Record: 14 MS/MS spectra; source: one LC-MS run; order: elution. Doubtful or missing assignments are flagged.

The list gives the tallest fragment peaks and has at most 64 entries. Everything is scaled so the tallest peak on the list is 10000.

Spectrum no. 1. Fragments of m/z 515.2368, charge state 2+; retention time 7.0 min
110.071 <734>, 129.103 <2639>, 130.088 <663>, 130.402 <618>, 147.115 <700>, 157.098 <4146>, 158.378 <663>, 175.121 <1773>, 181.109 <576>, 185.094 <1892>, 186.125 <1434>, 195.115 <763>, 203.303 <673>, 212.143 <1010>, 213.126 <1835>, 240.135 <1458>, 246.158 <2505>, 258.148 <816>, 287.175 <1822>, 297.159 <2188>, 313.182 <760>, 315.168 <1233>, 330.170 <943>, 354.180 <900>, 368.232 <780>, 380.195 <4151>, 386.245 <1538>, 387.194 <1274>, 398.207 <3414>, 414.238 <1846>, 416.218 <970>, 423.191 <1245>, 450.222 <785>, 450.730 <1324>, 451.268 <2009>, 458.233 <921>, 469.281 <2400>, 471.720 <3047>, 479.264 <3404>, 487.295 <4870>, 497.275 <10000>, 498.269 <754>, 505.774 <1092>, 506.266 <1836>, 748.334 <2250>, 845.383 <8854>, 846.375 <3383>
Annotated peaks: {"y1": 175.12, "y2": 246.16, "y8": 748.33, "y9": 845.38, "y9^2+": 423.19, "y10^2+": 471.72, "b2": 185.09, "a2": 157.10}
Sequences that fit: {"SPPGGSGEDAR": "85%", "another sequence or form": "15%"}
Mods: none

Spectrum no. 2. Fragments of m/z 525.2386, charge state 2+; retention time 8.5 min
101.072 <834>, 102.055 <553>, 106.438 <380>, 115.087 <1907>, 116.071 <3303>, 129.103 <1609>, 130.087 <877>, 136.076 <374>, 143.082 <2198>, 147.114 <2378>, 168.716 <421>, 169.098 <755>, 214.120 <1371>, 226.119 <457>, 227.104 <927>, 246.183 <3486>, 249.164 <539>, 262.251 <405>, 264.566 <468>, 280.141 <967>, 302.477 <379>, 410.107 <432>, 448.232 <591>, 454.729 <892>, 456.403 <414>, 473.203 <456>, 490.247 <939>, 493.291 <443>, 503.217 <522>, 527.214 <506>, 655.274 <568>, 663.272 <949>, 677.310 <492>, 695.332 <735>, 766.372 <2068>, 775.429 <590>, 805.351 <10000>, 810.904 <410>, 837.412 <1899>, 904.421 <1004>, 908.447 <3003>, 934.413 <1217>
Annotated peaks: {"y1": 116.07, "b3": 280.14, "b5": 448.23, "b8": 677.31, "b10": 934.41, "y2-H2O": 226.12, "y2-NH3": 227.10, "y5-H2O": 527.21, "y7-H2O": 655.27, "Imm-Q": 101.07, "Imm-E": 102.06}
Sequences that fit: {"AHAPAGDGEQP": "75%", "another sequence or form": "25%"}

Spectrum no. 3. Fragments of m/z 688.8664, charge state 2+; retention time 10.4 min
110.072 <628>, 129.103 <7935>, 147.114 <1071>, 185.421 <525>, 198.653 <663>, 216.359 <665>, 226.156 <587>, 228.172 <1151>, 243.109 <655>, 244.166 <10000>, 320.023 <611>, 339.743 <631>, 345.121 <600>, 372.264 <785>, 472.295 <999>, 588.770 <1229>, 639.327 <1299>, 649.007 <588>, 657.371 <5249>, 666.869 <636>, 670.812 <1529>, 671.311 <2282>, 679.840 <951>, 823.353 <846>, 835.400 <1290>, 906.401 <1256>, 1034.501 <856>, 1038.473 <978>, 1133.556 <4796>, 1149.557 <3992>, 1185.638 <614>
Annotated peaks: {"y1": 147.11, "y2": 244.17, "y7": 835.40, "y10": 1149.56, "y11^2+": 639.33, "b2": 228.17, "b10": 1133.56, "y1-H2O": 129.10, "y2-H2O": 226.16, "int. NQ": 243.11}
Sequences that fit: {"VKSQVNQAYDPK": "90%"}
Mods: none

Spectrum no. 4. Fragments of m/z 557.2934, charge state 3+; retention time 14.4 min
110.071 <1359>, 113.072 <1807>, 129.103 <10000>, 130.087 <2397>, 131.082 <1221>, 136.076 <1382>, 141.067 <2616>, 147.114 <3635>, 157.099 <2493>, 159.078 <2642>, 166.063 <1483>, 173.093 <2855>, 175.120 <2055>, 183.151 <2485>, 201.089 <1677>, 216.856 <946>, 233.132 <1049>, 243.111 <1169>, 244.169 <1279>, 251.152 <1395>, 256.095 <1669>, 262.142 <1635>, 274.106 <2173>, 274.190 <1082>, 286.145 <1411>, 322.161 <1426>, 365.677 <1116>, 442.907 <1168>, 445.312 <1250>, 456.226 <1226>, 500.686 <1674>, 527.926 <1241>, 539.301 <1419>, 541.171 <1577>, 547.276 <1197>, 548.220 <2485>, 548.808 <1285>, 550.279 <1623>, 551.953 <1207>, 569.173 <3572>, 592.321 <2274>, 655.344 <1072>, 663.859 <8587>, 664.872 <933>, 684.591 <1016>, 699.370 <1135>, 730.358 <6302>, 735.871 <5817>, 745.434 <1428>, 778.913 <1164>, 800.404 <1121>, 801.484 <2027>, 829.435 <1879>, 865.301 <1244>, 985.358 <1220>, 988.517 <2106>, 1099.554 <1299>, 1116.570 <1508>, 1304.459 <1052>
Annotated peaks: none made
Sequences that fit: unknown

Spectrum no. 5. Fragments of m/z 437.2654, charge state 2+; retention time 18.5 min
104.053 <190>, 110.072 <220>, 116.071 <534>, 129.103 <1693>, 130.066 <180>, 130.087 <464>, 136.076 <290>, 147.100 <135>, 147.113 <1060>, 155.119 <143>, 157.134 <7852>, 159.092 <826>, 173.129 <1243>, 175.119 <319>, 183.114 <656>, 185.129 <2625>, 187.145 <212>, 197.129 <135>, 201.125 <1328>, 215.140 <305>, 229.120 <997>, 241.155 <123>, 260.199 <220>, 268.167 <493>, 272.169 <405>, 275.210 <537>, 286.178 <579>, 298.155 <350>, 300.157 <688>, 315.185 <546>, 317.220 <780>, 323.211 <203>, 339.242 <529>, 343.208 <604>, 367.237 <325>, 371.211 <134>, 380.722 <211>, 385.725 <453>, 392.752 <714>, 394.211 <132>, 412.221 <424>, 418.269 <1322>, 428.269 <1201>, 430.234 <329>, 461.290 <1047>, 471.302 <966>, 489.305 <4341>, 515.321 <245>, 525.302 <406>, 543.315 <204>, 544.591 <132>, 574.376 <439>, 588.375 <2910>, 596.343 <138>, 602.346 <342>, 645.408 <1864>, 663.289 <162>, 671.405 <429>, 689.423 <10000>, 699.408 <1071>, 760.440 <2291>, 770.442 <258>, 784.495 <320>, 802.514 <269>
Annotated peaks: {"y1": 147.11, "y2": 275.21, "y3": 461.29, "y4": 574.38, "y5": 645.41, "y5^2+": 323.21, "y6": 760.44, "y6^2+": 380.72, "b2": 229.12, "b3": 300.16, "y1-H2O": 129.10, "y1-NH3": 130.09, "a2": 201.13, "Imm-W": 159.09}
Sequences that fit: {"LDAIWKK": "95%"}
Mods: none
Apparently also in the isolation window: ALTVATGIK (2+), giving b2 185.13, y2 260.20, b3 286.18, y3 317.22, y4 418.27, y5 489.31, y6 588.38, y7 689.42, y8 802.51

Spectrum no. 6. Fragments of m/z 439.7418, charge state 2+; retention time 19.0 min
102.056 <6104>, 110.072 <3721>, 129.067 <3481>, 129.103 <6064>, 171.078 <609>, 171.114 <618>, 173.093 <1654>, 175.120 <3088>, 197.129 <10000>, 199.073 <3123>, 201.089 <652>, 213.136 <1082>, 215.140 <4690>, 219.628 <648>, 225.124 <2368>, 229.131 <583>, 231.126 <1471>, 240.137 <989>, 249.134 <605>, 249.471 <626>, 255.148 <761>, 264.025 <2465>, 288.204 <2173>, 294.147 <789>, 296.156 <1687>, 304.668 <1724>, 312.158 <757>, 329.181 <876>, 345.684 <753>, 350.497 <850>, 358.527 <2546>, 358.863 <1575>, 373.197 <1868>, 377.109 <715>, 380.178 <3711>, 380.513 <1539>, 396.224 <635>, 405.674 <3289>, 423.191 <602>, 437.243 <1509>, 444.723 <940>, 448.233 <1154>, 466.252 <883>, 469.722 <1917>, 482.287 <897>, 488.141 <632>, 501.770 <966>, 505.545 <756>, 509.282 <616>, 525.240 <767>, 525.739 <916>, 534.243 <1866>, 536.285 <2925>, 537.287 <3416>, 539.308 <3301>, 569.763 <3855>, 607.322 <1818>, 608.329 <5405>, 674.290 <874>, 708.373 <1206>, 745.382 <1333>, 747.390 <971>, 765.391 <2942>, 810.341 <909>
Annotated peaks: {"y1": 175.12, "y4": 536.29, "y5": 607.32, "y6": 708.37, "y7": 765.39, "b2": 171.11, "y6-H2O^2+": 345.68, "y7-H2O": 747.39}
Sequences that fit: {"LGTAFVDR": "90%"}
Mods: none

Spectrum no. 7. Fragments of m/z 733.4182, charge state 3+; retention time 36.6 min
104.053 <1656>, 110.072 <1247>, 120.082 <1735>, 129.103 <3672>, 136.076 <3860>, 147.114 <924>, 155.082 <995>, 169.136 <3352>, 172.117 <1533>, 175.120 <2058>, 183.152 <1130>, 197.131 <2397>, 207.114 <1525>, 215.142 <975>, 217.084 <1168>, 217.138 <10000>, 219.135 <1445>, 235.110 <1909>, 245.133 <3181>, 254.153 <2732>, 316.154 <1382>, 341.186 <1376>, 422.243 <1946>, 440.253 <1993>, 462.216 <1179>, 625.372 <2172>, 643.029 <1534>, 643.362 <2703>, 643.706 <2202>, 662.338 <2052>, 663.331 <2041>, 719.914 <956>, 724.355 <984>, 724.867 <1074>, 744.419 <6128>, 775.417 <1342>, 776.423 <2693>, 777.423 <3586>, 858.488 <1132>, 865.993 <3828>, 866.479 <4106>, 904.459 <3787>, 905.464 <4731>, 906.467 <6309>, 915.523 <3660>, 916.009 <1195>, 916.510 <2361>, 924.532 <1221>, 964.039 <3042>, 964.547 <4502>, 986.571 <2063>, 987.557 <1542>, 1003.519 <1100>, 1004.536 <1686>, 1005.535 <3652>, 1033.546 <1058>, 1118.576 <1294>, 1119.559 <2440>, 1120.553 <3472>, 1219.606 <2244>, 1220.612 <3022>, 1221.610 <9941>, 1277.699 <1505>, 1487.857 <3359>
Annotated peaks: {"y1": 175.12, "y8": 915.52, "y9": 986.57, "y11": 1277.70, "y13": 1487.86, "y13^2+": 744.42, "y16^2+": 865.99, "y18^2+": 964.04, "y18^3+": 643.03, "b2-H2O": 155.08, "b3-H2O": 254.15, "Imm-Y": 136.08, "y18^3+ 13C": 643.36, "y18^2+ 13C": 964.55}
Sequences that fit: {"ATVPVGSVPIYQAGIEAIEKR": "90%"}
Mods: none

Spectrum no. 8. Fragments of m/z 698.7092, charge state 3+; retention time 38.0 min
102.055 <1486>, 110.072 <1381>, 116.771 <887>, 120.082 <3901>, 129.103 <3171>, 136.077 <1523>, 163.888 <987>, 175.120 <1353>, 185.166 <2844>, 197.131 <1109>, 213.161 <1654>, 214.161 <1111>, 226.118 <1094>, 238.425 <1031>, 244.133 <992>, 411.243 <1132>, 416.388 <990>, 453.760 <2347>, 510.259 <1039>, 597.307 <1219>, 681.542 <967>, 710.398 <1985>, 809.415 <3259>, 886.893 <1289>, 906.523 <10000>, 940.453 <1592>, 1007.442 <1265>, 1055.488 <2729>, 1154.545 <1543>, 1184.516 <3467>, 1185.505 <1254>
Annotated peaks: {"y1": 175.12, "y3": 411.24, "y5": 597.31, "y6": 710.40, "y8": 906.52, "y8^2+": 453.76, "b5-NH3": 510.26, "int. LV-CO": 185.17, "int. LV": 213.16, "Imm-E": 102.06, "Imm-H": 110.07, "Imm-F": 120.08}
Sequences that fit: {"QALVDAFNETVPVLADHVR": "90%"}
Mods: none

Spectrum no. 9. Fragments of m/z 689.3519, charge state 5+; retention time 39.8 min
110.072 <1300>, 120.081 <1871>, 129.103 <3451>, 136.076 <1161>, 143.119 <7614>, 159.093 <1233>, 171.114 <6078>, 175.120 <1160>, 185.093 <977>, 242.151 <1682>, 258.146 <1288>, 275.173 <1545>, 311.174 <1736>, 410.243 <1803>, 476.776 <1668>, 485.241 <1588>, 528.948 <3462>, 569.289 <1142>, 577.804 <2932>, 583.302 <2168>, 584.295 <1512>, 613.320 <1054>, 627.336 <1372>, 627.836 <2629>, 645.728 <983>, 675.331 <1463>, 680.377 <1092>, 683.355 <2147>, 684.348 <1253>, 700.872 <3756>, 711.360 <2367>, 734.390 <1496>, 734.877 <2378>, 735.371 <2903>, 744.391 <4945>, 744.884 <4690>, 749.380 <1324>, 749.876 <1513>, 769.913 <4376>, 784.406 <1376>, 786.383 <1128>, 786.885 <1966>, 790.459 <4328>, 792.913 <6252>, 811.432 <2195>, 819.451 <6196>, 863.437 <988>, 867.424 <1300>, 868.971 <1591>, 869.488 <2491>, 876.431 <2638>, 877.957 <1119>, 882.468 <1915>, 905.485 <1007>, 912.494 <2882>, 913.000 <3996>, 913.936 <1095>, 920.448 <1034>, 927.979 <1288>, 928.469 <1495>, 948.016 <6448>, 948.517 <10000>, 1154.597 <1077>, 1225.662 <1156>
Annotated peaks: none made
Sequences that fit: none found

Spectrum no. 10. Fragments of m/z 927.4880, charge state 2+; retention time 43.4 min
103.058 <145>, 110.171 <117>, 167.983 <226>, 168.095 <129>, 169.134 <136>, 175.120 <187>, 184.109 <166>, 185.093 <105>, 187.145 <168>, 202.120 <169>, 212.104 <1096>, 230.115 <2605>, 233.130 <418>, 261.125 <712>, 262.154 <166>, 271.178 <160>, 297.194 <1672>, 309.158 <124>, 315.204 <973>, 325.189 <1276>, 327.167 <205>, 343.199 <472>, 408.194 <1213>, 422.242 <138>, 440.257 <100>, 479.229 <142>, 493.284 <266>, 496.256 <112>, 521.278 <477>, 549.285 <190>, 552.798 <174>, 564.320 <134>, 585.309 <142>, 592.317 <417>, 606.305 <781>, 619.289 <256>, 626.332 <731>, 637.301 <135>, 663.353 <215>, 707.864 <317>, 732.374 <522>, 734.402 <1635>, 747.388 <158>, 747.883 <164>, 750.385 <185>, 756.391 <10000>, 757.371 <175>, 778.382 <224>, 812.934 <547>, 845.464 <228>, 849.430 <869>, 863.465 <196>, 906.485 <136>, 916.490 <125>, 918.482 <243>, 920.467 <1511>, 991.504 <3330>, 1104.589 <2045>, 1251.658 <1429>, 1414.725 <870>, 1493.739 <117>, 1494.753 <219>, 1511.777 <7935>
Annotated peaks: {"y1": 175.12, "y2": 262.15, "y5": 619.29, "y6": 732.37, "y7": 845.46, "b7-NH3": 750.39, "b8-NH3": 863.47, "prec-H2O^2+": 918.48}
Sequences that fit: {"[Gln->pyro-Glu]-QDAVKEILEILENNSR": "65%", "another sequence or form": "35%"}

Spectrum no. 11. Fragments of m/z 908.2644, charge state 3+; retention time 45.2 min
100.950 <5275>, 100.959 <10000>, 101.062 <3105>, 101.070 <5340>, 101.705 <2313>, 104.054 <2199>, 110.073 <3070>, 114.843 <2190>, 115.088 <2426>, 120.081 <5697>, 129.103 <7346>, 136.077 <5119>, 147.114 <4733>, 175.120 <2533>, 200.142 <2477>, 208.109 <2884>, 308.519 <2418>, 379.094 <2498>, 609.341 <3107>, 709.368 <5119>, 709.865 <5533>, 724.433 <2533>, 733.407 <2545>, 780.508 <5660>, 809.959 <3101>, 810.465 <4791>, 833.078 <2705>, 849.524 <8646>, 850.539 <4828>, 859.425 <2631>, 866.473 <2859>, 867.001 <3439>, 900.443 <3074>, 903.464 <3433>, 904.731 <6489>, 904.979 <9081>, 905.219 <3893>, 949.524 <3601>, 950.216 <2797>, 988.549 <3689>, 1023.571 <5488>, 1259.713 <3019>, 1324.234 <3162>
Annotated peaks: none made
Sequences that fit: not identified

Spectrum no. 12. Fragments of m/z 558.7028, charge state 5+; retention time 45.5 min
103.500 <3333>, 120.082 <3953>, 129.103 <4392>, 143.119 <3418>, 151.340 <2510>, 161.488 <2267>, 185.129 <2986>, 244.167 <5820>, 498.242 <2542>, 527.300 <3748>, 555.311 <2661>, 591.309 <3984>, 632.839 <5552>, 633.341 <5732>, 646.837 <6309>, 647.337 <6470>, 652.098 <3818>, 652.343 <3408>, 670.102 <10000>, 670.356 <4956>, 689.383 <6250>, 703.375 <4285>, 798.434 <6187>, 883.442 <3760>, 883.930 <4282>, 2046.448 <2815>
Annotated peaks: none made
Sequences that fit: no reliable match

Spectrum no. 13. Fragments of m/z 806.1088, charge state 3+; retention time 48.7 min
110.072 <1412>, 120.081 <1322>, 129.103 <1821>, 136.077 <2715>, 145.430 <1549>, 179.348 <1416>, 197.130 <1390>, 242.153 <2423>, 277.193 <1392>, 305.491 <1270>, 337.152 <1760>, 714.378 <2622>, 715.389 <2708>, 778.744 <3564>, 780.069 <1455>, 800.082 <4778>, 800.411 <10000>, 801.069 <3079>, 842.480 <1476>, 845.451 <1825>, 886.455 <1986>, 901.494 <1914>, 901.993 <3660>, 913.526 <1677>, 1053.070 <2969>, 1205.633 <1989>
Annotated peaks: none made
Sequences that fit: not identified

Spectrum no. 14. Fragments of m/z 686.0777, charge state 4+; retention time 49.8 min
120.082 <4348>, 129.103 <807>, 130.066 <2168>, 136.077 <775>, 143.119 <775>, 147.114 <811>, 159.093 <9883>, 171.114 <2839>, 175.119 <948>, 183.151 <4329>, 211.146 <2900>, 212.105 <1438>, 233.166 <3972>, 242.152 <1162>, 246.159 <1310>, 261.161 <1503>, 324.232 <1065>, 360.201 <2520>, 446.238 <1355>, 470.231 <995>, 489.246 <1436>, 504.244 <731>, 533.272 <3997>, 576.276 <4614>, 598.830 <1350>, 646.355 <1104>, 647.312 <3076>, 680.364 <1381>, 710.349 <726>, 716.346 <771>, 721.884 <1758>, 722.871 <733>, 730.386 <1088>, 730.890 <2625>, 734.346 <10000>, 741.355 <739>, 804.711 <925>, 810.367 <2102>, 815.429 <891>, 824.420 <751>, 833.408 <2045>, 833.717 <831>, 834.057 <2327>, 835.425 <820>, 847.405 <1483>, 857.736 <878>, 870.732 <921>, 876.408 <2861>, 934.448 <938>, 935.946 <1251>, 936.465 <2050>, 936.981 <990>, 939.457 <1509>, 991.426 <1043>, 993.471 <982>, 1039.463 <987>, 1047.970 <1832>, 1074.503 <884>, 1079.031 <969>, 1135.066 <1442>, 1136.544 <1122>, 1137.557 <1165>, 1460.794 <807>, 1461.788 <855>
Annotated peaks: none made
Sequences that fit: no reliable match
A peptide near this m/z would explain some peaks: FLPILGIDPARFDYTWVSASEGQR (4+), giving y1 175.12, b2 261.16, y3 360.20, y5 576.28, y6 647.31, y7 734.35, y8 833.41

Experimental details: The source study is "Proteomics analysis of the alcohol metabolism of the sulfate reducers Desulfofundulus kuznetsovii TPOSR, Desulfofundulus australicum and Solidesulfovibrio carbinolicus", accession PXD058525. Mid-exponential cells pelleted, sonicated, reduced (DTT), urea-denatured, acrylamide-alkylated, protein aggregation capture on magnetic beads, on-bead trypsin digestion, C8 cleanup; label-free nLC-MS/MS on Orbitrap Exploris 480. Experimental condition: material: cells; genotype: wild type; treatment: electron donor: methanol; dose: 20 mM; medium: sulfate basal medium with cobalt and vitamin B12; time: mid-exponential phase. The proteins underwent trypsin digestion. The mass spectrometer used was Orbitrap Exploris 480, with HCD as the fragmentation method.